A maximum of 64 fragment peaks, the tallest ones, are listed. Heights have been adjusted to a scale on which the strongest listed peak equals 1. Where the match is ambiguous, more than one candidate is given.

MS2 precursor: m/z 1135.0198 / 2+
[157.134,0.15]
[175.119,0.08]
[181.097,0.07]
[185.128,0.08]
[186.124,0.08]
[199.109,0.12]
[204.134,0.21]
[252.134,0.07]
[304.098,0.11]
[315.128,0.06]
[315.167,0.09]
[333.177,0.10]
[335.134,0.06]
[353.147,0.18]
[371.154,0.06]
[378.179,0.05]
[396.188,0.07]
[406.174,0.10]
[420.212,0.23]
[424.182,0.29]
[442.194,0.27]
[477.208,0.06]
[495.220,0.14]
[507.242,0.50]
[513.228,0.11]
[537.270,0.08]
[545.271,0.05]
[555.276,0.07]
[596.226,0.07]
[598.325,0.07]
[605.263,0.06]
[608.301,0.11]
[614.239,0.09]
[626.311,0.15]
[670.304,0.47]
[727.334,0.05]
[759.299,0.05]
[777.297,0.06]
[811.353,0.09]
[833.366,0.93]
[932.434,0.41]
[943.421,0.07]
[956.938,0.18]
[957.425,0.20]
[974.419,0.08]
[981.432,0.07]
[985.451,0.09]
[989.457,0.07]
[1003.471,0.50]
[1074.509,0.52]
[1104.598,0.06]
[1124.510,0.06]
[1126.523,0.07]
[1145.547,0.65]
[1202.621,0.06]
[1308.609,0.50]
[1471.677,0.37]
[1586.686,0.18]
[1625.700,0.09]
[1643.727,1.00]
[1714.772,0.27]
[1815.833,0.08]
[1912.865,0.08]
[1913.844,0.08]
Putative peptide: LNGPTAEDYYAAAVYYSSEGK 0.99
PTMs: none
Formula: C102H145N23O36
Error: +1.2 ppm
Intensity explained: 53%
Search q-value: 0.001
Fragment annotation:
| m/z | ion |
|---|---|
| 204.134 | y2 |
| 333.177 | y3 |
| 420.212 | y4 |
| 507.242 | y5 |
| 670.304 | y6 |
| 833.366 | y7 |
| 932.434 | y8 |
| 1003.471 | y9 |
| 1074.509 | y10 |
| 1145.547 | y11 |
| 1308.609 | y12 |
| 1471.677 | y13 |
| 1586.686 | y14 |
| 186.124 | y2-H2O |
| 315.167 | y3-H2O |
| 727.334 | y13-H2O 2+ |
| 537.270 | b6-NH3 |
| 943.421 | b9-H2O |
| 181.097 | internal PT-H2O |
| 199.109 | internal PT |

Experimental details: Origin (species): Maribacter sp. MAR_2009_72. Recorded for this sample: strain: MAR_2009_72 (DSM 29384); material: cells; medium: HaHa_100V with 0.3 g/L casamino acids; treatment: galactose; dose: 2 g/L; time: harvest at OD600 0.25. Peptides were produced with trypsin as the protease. Fragmentation: HCD; instrument: Q Exactive HF.